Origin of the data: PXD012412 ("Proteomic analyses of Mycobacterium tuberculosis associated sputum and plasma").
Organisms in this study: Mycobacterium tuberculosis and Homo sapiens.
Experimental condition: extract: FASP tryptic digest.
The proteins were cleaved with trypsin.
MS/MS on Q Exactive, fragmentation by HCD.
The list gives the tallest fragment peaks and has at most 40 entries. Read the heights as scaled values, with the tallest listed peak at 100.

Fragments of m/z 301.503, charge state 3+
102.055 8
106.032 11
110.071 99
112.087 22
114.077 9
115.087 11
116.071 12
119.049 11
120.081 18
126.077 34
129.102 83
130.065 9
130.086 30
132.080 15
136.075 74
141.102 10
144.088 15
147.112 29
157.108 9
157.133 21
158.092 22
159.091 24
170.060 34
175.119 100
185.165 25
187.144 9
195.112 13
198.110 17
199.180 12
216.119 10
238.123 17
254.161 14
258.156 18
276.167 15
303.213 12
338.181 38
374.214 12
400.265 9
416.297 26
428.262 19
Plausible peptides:
* RTLGHYR [high]
Mods: none | Chemical formula: C39H63N15O10 | Explained intensity: 44% | Bonds covered: 4 of 6 | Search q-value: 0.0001 | Observed mass: 901.487 Da | Residues the ladder does not order: R1-T2, L3-G4
Peak assignments: 110.071 is immonium H; 112.087 is immonium R-NH3; 136.075 is immonium Y; 157.108 is y(1)-H2O; 158.092 is y(1)-NH3; 175.119 is y(1); 238.123 is y(3)^2; 258.156 is b(2); 338.181 is y(2); 400.265 is a(4); 428.262 is b(4)